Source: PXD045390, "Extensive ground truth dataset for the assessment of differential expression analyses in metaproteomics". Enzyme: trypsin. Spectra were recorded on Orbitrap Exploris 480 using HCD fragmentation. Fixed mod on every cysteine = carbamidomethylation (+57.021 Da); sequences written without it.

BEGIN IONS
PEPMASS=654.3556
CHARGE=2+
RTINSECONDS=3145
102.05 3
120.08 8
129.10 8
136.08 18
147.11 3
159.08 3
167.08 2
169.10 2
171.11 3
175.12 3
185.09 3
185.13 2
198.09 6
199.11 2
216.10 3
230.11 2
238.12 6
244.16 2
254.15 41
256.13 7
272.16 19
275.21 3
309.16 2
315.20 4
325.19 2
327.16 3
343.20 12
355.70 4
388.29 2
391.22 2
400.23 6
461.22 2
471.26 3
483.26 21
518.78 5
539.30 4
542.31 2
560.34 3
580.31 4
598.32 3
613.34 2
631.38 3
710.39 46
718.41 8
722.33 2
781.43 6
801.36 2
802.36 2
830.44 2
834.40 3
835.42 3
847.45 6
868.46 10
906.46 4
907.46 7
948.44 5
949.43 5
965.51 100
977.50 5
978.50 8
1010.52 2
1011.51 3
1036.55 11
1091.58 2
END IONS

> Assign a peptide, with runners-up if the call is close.
GTIAPSAPAAAPQR (99%)

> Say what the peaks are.
mz,ion
175.12,y1
400.23,y3
471.26,y4
613.34,y6
710.39,y7
355.70,y7^2
781.43,y8
391.22,y8^2
868.46,y9
965.51,y10
483.26,y10^2
1036.55,y11
518.78,y11^2
159.08,b2
272.16,b3
343.20,b4
598.32,b7
254.15,b3-18
325.19,b4-18
580.31,b7-18
244.16,a3
315.20,a4
167.08,int(PS-18)
169.10,int(AP)
185.09,int(PS)
185.13,int(IA)
238.12,int(APS-18)
256.13,int(APS)
327.16,int(APSA)